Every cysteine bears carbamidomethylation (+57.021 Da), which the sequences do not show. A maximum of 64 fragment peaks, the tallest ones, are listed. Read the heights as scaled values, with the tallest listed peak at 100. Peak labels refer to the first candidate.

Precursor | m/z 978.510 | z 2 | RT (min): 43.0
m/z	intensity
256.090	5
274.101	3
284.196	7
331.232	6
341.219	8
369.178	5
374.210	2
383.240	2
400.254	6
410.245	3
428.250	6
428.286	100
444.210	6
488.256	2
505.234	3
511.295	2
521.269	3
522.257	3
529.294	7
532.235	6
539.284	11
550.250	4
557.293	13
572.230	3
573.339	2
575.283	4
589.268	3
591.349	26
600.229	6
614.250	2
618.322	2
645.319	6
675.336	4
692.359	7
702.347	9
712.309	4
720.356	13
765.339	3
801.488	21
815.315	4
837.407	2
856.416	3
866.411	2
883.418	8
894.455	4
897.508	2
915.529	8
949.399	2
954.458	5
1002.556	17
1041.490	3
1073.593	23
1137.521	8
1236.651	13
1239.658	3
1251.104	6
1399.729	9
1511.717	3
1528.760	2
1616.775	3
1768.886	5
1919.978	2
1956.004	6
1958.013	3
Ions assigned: 331.232 = y3 +LAK; 428.286 = y4 +P; 591.349 = y5 +Y; 801.488 = y7 +PL; 915.529 = y8 +N; 1002.556 = y9 +S; 1073.593 = y10 +A; 1236.651 = y11 +Y; 1399.729 = y12 +Y; 284.196 = b3 +GLL; 341.219 = b4 +G; 428.250 = b5 +S; 557.293 = b6 +E; 720.356 = b7 +Y; 883.418 = b8 +Y; 954.458 = b9 +A; 1041.490 = b10 +S; 1768.886 = y16-17; 410.245 = b5-18; 539.284 = b6-18; 702.347 = b7-18; 1137.521 = b11-18; 1511.717 = b14-17; 400.254 = a5; 529.294 = a6; 692.359 = a7; 1956.004 = precursor; 274.101 = internal-GSE; 374.210 = internal-PLY
Peptide: GLLGSEYYASNPLYPLAK (0.99)
PTMs: none; Intensity explained: 75%; Bonds covered: 12 of 17; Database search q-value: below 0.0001; Protein match: M28-family zinc peptidase (CCNA_03205, A0A0H3CE84); Location: 377-394; Neutral mass: 1955.005 Da

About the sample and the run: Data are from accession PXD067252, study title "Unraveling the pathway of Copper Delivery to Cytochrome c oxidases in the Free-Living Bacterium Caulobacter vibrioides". The origin of the sample is Caulobacter vibrioides NA1000. The peptides come from proteins digested with trypsin. Measured on timsTOF Pro.